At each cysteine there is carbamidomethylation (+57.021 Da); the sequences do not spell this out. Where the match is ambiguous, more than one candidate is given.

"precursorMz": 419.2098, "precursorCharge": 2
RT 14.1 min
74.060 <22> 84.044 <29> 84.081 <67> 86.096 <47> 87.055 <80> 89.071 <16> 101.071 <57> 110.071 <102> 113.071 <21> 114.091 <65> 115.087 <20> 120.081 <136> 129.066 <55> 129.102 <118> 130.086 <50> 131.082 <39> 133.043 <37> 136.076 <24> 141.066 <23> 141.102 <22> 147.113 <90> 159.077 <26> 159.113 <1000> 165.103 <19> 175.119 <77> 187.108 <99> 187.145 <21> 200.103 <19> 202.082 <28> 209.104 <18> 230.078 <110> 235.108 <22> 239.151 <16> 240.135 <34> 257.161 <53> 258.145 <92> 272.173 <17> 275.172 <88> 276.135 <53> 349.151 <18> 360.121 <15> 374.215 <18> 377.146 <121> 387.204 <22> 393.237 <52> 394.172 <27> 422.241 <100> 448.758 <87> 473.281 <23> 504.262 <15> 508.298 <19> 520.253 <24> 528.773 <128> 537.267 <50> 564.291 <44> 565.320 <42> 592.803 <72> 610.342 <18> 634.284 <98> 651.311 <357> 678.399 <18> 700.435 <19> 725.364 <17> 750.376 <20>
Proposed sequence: SVNDFQK (firm, 99%)
Calculated mass: 836.4028 Da
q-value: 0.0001
From protein: Kelch repeat-containing protein (TGME49_229000, A0A125YP46)
Location: 534-540
Ion assignments:
  159.113 a2
  651.311 y5
  120.081 imm(F)
  377.146 internal NDF
  129.102 y1-H2O
  230.078 internal ND
  422.241 y3
  187.108 b2
  634.284 y5-NH3
  258.145 y2-NH3
  147.113 y1
  275.172 y2
  87.055 imm(N)
  84.081 imm(K-NH3)
  101.071 imm(Q)
  257.161 y2-H2O
  276.135 internal FQ
  537.267 y4
  130.086 y1-NH3
  84.044 imm(Q-NH3)
  202.082 internal ND-CO
  750.376 y6

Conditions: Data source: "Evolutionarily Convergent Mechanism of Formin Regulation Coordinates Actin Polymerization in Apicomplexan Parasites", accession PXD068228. Sample source (organism): Toxoplasma gondii ME49. Conditions of this sample: strain: ME49; extract: in-gel tryptic digest. Proteolytic enzyme: trypsin. Data were collected on Orbitrap Eclipse.